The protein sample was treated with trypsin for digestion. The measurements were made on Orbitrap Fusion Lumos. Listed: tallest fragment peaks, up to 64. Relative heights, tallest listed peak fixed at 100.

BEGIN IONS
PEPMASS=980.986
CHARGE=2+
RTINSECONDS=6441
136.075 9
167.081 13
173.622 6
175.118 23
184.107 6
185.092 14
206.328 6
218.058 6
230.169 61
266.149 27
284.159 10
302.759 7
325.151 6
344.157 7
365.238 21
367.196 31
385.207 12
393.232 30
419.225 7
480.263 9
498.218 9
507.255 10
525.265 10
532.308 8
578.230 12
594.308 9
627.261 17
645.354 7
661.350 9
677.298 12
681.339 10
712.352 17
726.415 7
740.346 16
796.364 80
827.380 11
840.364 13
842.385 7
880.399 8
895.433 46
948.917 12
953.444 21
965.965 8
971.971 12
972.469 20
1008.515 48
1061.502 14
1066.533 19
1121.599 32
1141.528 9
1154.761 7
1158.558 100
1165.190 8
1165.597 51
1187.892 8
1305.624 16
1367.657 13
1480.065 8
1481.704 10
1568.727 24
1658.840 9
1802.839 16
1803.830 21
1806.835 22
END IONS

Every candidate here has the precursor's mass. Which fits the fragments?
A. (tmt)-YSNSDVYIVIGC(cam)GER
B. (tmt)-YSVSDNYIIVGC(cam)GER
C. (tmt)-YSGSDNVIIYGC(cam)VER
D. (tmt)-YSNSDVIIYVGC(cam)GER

Pick D, (tmt)-YSNSDVIIYVGC(cam)GER.

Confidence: very high, 99%
Ion assignments:
m/z 136.075: imm Y
m/z 175.118: y1
m/z 218.058: internal GC(cam)
m/z 230.169: whole tag
m/z 344.157: y3-NH3
m/z 365.238: a1
m/z 393.232: b1
m/z 480.263: b2
m/z 578.230: y5
m/z 594.308: b3
m/z 677.298: y6
m/z 681.339: b4
m/z 796.364: b5
m/z 840.364: y7
m/z 895.433: b6
m/z 953.444: y8
m/z 971.971: precursor-H2O 2+
m/z 972.469: precursor-NH3 2+
m/z 1008.515: b7
m/z 1066.533: y9
m/z 1121.599: b8
m/z 1165.597: y10
m/z 1367.657: y12
m/z 1481.704: y13
m/z 1568.727: y14